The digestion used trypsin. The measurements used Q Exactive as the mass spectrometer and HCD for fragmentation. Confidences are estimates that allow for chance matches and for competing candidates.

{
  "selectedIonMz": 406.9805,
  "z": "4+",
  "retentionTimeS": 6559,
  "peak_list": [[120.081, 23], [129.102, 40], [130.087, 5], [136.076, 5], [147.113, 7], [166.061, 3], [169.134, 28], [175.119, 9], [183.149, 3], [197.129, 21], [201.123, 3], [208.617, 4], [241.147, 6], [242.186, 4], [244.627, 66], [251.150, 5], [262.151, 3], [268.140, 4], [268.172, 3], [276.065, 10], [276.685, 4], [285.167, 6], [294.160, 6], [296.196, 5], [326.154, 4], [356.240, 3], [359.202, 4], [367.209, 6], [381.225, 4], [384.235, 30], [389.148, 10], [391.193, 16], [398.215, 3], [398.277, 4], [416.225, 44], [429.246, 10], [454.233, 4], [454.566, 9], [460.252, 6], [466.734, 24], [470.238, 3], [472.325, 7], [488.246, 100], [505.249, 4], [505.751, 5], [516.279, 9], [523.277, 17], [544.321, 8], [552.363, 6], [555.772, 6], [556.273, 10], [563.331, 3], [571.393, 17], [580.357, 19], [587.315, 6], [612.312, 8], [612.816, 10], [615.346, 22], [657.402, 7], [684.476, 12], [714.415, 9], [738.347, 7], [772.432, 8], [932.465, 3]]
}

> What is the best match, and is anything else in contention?
QRVPVIC(+57.02)DLKPSGR
Confidence: 0.99

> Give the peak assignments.
175.119 is y_1, 208.617 is y_4²⁺, 241.147 is b_4²⁺, 268.140 is b_2-NH3, 285.167 is b_2, 296.196 is int. VPV, 356.240 is a_3, 367.209 is b_3-NH3, 384.235 is b_3, 389.148 is int. IC(+57.02)D, 398.215 is y_4-H2O, 416.225 is y_4, 466.734 is y_8²⁺, 523.277 is y_9²⁺, 544.321 is y_5, 552.363 is a_5, 563.331 is b_5-NH3, 580.357 is b_5, 657.402 is y_6, 772.432 is y_7, 932.465 is y_8

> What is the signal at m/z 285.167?
You are looking at b_2 at m/z 285.167, which corresponds to the first 2 residues (QR), charge 1+.